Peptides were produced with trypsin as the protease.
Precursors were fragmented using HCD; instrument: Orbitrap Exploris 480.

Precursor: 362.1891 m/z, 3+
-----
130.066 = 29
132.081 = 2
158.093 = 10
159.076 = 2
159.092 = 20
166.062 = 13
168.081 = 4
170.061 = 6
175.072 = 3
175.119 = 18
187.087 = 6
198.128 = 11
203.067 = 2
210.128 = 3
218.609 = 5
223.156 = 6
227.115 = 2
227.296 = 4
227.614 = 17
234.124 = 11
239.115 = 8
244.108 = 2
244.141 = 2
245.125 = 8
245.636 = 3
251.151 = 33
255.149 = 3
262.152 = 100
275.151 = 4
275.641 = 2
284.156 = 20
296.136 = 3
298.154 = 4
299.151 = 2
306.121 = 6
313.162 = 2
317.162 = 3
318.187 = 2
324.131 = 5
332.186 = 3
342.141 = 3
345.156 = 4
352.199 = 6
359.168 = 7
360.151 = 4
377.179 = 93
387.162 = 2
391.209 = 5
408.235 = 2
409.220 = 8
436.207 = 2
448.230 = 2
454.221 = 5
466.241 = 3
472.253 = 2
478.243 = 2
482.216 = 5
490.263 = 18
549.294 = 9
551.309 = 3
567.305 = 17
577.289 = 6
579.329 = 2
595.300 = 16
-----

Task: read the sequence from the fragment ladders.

The neutral mass is 1083.545 Da for the 3+ precursor at m/z 362.1891.

Beginning at water plus a proton (19.018), read the y ions from the C-terminus:
y1 175.119: +156.101 = R
y2 262.152: +87.033 = S
y3 377.179: +115.027 = D
y4 490.263: +113.084 = L/I
Delta (MH+ - last y): 594.29 = a gap of unknown composition

b ladder from the N-terminus, baseline proton = 1.007:
b2 251.151: +250.144 = perhaps H + L/I (order unknown)
b3 352.199: +101.048 = T
b4 409.220: +57.021 = G
b5 595.300: +186.080 = W

Together the steps give <gap 250.144>TGWLDSR, with each open stretch written as its mass. L = Leu or Ile.

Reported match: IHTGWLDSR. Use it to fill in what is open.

250.144: IH, 250.143 by calculation
The whole peptide comes to 1083.546 Da, against 1083.545 measured.

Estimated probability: 99%
Peak annotations: y2 at 262.152; y3 at 377.179; b2 at 251.151; imm. W at 159.092; y4 at 490.263; y1 at 175.119; a5 at 567.305; b5 at 595.300; y1-NH3 at 158.093; b4 at 409.220; y2-NH3 at 245.125; internal-HT at 239.115; y3-H2O at 359.168; b3 at 352.199; b5-H2O at 577.289; a2 at 223.156; b4-H2O at 391.209; internal-HTGW at 482.216; y3-NH3 at 360.151; internal-TGW at 345.156; b5++ at 298.154; y4++ at 245.636; internal-HTG at 296.136; internal-DS-CO at 175.072; y2-H2O at 244.141; internal-GW at 244.108; internal-DS at 203.067; y4-H2O at 472.253; internal-TG at 159.076